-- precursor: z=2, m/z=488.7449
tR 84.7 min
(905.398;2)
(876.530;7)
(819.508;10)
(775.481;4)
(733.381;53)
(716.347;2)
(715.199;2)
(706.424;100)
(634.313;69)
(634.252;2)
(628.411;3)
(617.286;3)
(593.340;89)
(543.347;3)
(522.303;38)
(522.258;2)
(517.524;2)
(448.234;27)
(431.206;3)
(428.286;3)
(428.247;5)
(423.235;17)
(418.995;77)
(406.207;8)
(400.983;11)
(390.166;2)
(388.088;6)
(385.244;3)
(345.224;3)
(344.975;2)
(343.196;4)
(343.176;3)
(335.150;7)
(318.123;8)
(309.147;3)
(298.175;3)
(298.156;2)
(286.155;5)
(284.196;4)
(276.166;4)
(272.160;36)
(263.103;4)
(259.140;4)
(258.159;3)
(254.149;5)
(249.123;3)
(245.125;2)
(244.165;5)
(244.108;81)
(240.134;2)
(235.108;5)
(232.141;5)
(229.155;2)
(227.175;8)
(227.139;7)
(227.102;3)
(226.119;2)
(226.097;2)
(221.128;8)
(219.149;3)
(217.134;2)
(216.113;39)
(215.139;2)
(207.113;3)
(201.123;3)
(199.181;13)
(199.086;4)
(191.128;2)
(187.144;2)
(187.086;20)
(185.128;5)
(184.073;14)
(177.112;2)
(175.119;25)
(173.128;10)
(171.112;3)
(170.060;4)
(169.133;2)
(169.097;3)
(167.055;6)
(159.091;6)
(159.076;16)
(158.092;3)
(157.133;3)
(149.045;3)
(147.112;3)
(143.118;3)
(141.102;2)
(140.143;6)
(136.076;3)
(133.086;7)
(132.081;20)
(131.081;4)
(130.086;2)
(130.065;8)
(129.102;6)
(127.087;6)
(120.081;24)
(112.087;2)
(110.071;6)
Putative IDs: {"GWVWLC(cam)R": "99%"}
Bond coverage: 5 of 6; Organism: Phaffia rhodozyma; Observed mass: 975.475 Da; Order taken from the database: G1-W2
Interpreted peaks: 175.12 is y1, 335.15 is y2, 448.23 is y3, 634.31 is y4, 733.38 is y5, 244.11 is b2, 343.18 is b3, 158.09 is y1-17, 318.12 is y2-17, 431.21 is y3-17, 617.29 is y4-17, 309.15 is y4-17(2+), 226.10 is b2-18, 216.11 is a2, 112.09 is Imm-R-17, 159.09 is Imm-W
Apparently also in the isolation window: TGILAVFTR (2+, m/z 489.29): 159.08 is b2, 272.16 is b3, 276.17 is y2, 385.24 is b4, 423.24 is y3, 522.30 is y4, 593.34 is y5, 706.42 is y6, 819.51 is y7, 876.53 is y8

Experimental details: The sample material stems from Phaffia rhodozyma. Recorded for this sample: strain: CBS 6938; genotype: wild type; material: cells; time: 12 h culture; extract: K-ε-GG ubiquitin remnant peptide enrichment. Protease used: trypsin. Which instrument and fragmentation? Q Exactive HF-X and HCD.